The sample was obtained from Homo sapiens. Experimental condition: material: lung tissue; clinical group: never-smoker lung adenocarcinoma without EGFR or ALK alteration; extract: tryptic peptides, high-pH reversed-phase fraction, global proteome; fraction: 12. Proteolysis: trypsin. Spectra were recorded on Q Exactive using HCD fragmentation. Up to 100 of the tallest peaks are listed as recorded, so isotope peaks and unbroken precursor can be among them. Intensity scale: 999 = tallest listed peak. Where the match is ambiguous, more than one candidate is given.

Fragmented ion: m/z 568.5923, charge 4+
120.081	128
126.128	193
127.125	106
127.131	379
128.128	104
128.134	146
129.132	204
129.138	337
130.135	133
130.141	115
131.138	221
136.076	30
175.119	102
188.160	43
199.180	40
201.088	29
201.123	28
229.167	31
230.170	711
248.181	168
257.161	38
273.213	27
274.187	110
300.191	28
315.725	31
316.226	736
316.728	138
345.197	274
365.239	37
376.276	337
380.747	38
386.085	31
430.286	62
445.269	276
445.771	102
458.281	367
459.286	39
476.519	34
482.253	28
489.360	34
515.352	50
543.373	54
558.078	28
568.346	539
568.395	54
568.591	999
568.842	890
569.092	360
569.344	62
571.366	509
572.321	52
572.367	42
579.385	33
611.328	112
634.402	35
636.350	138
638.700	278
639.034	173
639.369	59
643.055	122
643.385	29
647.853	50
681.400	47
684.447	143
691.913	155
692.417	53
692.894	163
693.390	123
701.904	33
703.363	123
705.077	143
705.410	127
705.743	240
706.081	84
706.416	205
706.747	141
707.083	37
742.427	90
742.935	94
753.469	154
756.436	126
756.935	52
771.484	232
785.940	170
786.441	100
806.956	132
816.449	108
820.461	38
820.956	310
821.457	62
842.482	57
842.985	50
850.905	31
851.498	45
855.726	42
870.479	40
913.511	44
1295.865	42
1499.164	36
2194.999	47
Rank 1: [+229.1629]-DLILSVLQRDEEVRK[+229.1629] (almost certain, 99%)
PTMs: a TMT 6/10/11-plex tag on the N-terminus and a TMT 6/10/11-plex tag on K15
Monoisotopic mass: 2270.3364 Da
Error: +1.6 ppm
Protein: Synaptotagmin-like protein 4 (SYTL4, Q96C24)
Organism: Homo sapiens
Precursor neutral mass: 2270.340 Da
Order not fixed by the main ion series: V6-R9, V13-R14
Peak identities: precursor++++ at 568.591, precursor++++ 13C at 568.842, y3++ at 316.226, cleaved tag at 230.170, b3 at 571.366, reporter ion at 127.131, b2 at 458.281, precursor++++ 13C2 at 569.092, y1 at 376.276, reporter ion at 129.138, b12++ at 820.956, y5++ at 445.269, b1 at 345.197, b5 at 771.484, reporter ion at 131.138, reporter ion at 129.132, reporter ion at 126.128, y11-NH3++ at 785.940, y9-NH3++ at 692.894, b10++ at 691.913, b5-H2O at 753.469, reporter ion at 128.134, b4 at 684.447, y8-NH3++ at 636.350, y3++ 13C at 316.728, reporter ion at 130.135, b11++ at 756.436, y9-NH3++ 13C at 693.390, y14+++ at 643.055, reporter ion at 130.141, reporter ion at 127.125, reporter ion at 128.128, y5++ 13C at 445.771, y11-NH3++ 13C at 786.441, y10-NH3++ 13C at 742.935, y10-NH3++ at 742.427, a2 at 430.286, precursor++++ 13C3 at 569.344, b12++ 13C at 821.457, y12-NH3++ at 842.482, a3 at 543.373, b10++ 13C at 692.417, y7-NH3++ at 572.321, b11++ 13C at 756.935, y2-NH3 at 515.352, y12-NH3++ 13C at 842.985, b3 13C at 572.367, b2 13C at 459.286, y4++ at 380.747, b9++ at 634.402, y14+++ 13C at 643.385, int(LS) at 201.123, int(LSV) at 300.191